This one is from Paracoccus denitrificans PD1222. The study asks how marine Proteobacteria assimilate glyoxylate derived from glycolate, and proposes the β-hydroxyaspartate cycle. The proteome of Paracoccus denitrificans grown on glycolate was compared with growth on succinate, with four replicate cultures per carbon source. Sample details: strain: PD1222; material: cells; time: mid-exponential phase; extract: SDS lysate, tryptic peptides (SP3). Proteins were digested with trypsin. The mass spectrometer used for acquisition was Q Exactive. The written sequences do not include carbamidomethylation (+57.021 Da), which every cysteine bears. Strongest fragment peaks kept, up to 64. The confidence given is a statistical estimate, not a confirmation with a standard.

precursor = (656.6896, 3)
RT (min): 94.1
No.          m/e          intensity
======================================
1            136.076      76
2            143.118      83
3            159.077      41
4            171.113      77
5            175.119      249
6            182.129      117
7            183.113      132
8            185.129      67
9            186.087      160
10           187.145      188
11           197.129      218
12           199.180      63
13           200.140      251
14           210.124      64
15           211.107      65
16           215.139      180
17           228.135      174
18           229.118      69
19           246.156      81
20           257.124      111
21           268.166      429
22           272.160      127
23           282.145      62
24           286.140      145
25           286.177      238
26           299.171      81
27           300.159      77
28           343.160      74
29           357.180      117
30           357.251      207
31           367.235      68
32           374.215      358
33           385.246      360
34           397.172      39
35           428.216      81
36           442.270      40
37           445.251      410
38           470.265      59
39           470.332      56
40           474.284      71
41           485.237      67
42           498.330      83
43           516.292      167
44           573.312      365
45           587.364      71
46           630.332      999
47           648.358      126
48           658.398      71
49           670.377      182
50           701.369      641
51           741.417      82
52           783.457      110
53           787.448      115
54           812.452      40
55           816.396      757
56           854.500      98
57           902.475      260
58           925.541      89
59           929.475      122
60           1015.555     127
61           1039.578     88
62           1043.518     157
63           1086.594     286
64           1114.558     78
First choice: ITAVIGDLAANLDAGGAAGAAR (high, 99%)
Modifications: none | Formula: C83H142N26O29 | Bonds covered: 18 of 21 | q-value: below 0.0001 | Taxon: Paracoccus denitrificans | Stretches of unproven order: I1-T2, G6-D7, G19-A20
Fragment assignments: 175.12 [y1] | 246.16 [y2] | 374.22 [y4] | 445.25 [y5] | 516.29 [y6] | 573.31 [y7] | 630.33 [y8] | 701.37 [y9] | 816.40 [y10] | 929.48 [y11] | 1043.52 [y12] | 1114.56 [y13] | 215.14 [b2] | 286.18 [b3] | 385.25 [b4] | 498.33 [b5] | 670.38 [b7] | 783.46 [b8] | 854.50 [b9] | 925.54 [b10] | 1039.58 [b11] | 197.13 [b2-H2O] | 268.17 [b3-H2O] | 367.24 [b4-H2O] | 187.15 [a2] | 357.25 [a4] | 470.33 [a5] | 143.12 [internal AV-CO] | 171.11 [internal AV] | 185.13 [internal LA] | 186.09 [internal AN] | 200.14 [internal NL-CO] | 228.14 [internal NL] | 229.12 [internal DL] | 257.12 [internal AAN] | 272.16 [internal TAV] | 286.14 [internal IGD] | 299.17 [internal ANL] | 343.16 [internal NLD]